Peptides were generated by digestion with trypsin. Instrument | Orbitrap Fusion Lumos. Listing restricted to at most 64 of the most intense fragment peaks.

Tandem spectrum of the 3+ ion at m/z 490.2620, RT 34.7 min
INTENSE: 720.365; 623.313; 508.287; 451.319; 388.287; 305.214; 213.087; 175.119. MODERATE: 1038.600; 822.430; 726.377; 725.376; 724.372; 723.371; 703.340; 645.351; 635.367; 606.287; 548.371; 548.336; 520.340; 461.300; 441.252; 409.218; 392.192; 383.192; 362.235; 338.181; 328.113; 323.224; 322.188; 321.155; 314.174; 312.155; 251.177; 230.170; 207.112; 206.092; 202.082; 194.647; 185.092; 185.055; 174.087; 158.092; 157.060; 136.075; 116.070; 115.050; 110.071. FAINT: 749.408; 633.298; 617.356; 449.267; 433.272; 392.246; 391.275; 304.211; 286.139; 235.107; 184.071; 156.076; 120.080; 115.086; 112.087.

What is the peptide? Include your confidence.
NSK(tmtpro)DPDVAYR
Posterior probability: 99%

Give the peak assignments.
| m/z | ion |
|---|---|
| 175.119 | y1 |
| 338.181 | y2 |
| 409.218 | y3 |
| 508.287 | y4 |
| 623.313 | y5 |
| 720.365 | y6 |
| 202.082 | b2 |
| 749.408 | b4 |
| 158.092 | y1-NH3 |
| 321.155 | y2-NH3 |
| 392.192 | y3-NH3 |
| 606.287 | y5-NH3 |
| 703.340 | y6-NH3 |
| 184.071 | b2-H2O |
| 185.055 | b2-NH3 |
| 617.356 | b3-NH3 |
| 174.087 | a2 |
| 185.092 | internal DP-CO |
| 207.112 | internal AY-CO |
| 213.087 | internal DP |
| 235.107 | internal AY |
| 286.139 | internal DVA |
| 312.155 | internal PDV |
| 328.113 | internal DPD |
| 383.192 | internal PDVA |
| 520.340 | internal SK(tmtpro) |
| 548.336 | internal K(tmtpro)D |
| 635.367 | internal SK(tmtpro)D |
| 112.087 | Imm-R-NH3 |
| 136.075 | Imm-Y |
| 305.214 | whole tag |

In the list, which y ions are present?
y1, y2, y3, y4, y5 and y6.

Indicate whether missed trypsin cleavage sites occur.
n = 1; after K3.